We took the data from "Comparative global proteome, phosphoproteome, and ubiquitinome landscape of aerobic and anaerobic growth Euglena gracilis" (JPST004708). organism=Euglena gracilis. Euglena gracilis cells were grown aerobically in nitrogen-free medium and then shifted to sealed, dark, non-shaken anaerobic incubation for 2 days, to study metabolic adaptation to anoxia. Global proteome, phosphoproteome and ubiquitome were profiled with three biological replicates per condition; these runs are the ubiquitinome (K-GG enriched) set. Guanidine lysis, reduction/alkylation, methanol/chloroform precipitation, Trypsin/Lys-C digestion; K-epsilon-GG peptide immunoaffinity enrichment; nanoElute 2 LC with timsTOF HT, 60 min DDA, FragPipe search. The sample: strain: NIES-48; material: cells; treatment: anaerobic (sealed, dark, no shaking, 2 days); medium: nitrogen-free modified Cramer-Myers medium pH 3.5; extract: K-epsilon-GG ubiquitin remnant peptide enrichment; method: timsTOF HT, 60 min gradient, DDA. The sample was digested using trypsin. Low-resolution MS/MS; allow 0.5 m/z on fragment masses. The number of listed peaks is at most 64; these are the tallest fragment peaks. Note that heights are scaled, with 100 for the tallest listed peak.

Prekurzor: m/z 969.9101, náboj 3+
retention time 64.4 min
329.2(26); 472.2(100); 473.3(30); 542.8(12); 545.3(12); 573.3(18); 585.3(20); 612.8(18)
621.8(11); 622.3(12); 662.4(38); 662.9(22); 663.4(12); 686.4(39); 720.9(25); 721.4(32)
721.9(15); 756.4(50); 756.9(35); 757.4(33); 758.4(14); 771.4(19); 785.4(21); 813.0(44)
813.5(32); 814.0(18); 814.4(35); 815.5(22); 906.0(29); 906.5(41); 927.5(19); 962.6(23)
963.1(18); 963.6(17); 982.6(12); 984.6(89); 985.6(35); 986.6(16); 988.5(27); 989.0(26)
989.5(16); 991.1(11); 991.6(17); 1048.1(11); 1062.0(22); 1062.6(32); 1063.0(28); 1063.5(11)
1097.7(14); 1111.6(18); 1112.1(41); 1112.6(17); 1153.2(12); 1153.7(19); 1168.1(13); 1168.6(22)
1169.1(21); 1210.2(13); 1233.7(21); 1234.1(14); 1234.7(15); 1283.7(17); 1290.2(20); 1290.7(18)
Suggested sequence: RPVATSVFLLGTVVAIWLGIGATLPIDK
P(correct): 99%
Modifications: none | Chemical formula: C138H227N33O35 | Calculated monoisotopic mass: 2906.6997 Da | Bonds covered: 13 of 27 | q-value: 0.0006 | From protein: Cytochrome b6-f complex subunit 4, chloroplastic (petD, Q84TU6) | Order taken from the database: R1-L10, G11-T12, P25-K28
Ion assignments:
472.2 → y4
473.3 → y4 M+1
542.8 → b10²⁺
585.3 → y5
621.8 → b12²⁺
686.4 → y6
721.4 → b14²⁺
756.4 → b15²⁺
757.4 → y7
758.4 → y7 M+1
813.0 → b16²⁺
814.4 → y8
815.5 → y8 M+1
906.5 → b17²⁺
927.5 → y9
962.6 → b18²⁺
984.6 → y10
985.6 → y10 M+1
991.6 → b19²⁺
1048.1 → b20²⁺
1097.7 → y11
1112.1 → b22²⁺
1153.2 → b23-H2O²⁺
1283.7 → y12